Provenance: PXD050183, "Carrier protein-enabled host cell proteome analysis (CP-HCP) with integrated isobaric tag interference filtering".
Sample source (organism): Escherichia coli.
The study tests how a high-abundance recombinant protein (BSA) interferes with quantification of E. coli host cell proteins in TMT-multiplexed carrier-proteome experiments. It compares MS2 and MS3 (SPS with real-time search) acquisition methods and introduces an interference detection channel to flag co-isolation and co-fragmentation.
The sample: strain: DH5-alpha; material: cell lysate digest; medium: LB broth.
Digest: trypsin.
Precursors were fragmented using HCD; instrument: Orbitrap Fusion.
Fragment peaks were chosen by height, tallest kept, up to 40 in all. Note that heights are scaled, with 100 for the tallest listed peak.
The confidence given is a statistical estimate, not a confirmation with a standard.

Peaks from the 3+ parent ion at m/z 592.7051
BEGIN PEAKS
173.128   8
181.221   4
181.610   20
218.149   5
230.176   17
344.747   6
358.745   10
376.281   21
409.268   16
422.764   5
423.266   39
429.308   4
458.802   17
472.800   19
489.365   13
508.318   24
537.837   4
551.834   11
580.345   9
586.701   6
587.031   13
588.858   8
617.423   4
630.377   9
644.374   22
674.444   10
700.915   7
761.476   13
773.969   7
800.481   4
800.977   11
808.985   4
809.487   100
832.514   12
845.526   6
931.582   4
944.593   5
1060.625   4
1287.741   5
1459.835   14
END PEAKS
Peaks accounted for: 376.281 y1 +K[TMT6plex], 489.365 y2 +I, 617.423 y3 +Q, 674.444 y4 +G, 761.476 y5 +S, 832.514 y6 +A, 931.582 y7 +V, 1060.625 y8 +E, 358.745 b2^2 +[TMT6plex]-K[TMT6plex]E, 845.526 b3 +E, 423.266 b3^2, 944.593 b4 +V, 472.800 b4^2, 508.318 b5^2 +A, 551.834 b6^2 +S, 580.345 b7^2 +G, 1287.741 b8 +Q, 644.374 b8^2, 700.915 b9^2 +I, 586.701 parent-H2O^3, 587.031 parent-NH3^3
Possible sequences:
1. [TMT6plex]-K[TMT6plex]EEVASGQIK[TMT6plex] (high)
Modified residues: a TMT 6/10/11-plex tag on the N-terminus, a TMT 6/10/11-plex tag on K1 and a TMT 6/10/11-plex tag on K10; Formula: C70[13C]12H141N16[15N]3O23; Calculated monoisotopic mass: 1775.0761 Da; Error: +9.7 ppm; Explained intensity: 49%; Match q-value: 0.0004; Source protein: Multidrug resistance protein MdtE (mdtE, Q8X4L0); Residues: 223-232; Organism: Escherichia coli; Precursor neutral mass: 1775.093 Da; Peptide ends: one end was not made by the enzyme